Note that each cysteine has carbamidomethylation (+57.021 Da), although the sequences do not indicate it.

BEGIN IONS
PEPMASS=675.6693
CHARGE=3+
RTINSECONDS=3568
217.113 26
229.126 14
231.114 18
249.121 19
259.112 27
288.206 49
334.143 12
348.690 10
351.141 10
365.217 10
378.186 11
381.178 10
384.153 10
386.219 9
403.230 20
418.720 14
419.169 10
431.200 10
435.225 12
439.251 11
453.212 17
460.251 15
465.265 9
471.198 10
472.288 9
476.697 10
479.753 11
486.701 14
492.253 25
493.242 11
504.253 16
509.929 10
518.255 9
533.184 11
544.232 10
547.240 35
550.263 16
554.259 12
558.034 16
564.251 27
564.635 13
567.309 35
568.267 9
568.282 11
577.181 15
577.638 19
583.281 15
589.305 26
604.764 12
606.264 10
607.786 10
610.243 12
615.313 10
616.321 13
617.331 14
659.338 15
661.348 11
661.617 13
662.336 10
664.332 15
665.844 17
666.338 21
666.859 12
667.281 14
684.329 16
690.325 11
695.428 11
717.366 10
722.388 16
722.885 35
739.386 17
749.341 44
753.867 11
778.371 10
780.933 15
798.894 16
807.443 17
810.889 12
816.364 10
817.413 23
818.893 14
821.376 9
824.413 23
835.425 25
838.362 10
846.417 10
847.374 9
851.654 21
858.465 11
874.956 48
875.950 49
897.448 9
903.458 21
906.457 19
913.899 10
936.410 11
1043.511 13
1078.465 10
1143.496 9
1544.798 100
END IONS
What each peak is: 288.206: y2+, 403.230: y3+, 518.255: y4+, 617.331: y5+, 479.753: y8++, 615.313: y10++, 665.844: y11++, 722.388: y12++, 1544.798: y13+, 564.635: y14+++, 874.956: y15++, 334.143: b3+, 259.112: b2-H2O+, 564.251: b5-H2O+, 778.371: b7-H2O+, 249.121: a2+, 453.212: internal FGFT
Possible sequences: {"EFGFTITDRPIMVDDIR": "almost certain"}
Modifications: none
Calculated monoisotopic mass: 2024.0037 Da
Error: -8.7 ppm
Cleavages seen: 11 of 16

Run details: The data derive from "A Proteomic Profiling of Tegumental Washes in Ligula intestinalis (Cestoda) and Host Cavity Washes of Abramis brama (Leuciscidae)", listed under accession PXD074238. Conditions of this sample: extract: PBS wash with protease inhibitors. Cleaved with trypsin. Tandem mass spectra were obtained on timsTOF Pro.